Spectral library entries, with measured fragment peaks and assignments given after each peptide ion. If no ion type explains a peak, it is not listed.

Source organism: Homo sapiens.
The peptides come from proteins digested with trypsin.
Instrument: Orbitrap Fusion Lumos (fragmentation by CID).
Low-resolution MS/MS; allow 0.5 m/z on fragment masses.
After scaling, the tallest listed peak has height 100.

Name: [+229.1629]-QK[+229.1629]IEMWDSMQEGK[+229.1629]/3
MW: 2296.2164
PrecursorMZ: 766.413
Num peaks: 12
376.2 13 y1
433.3 28 y2
479.5 24 b4 2+
562.3 23 y3
690.4 10 y4
695.6 100 b7 2+
735.0 37 y10 2+
739.1 31 b8 2+
804.7 18 b9 2+
868.7 56 b10 2+
908.5 30 y6
909.4 20 y6 M+1
Confidence: very strong